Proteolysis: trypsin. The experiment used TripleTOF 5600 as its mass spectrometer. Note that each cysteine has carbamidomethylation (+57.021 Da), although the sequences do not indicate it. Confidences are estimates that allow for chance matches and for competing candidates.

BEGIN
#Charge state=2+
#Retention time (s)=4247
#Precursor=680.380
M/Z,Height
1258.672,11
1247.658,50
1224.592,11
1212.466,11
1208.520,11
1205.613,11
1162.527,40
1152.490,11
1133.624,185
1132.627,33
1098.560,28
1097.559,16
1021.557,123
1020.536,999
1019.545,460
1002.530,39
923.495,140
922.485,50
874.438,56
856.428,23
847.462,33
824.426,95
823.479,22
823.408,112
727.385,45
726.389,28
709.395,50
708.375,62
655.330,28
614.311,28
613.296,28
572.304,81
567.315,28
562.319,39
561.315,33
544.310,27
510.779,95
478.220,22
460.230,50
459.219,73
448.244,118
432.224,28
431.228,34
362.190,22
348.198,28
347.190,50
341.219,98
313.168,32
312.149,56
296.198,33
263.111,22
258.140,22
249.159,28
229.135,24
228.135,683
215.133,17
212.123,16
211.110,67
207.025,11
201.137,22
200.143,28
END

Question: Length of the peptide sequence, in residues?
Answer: Its length is 12 residues.

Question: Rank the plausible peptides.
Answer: INLPVDFITAEK
Confidence: 99%
Lower-ranked matches: n/a

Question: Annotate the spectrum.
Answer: 228.135 [b2], 1019.545 [y9], 448.244 [y4], 823.408 [y7], 341.219 [b3], 572.304 [internal PVDFI], 211.110 [b2-NH3], 922.485 [y8], 347.190 [y3], 1002.530 [y9-NH3], 1132.627 [y10], 561.315 [y5], 200.143 [a2]

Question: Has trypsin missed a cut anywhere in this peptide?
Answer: No.

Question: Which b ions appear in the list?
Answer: b2 and b3.

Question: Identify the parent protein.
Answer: Phosphoglycerate kinase (pgk1, A0A8C7TXB7), residues 627 to 638; number of other genes with the same peptide: 2.

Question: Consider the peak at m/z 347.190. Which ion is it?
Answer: Ion: y3. m/z: 347.190. Corresponds to the last 3 residues (AEK), charge 1+.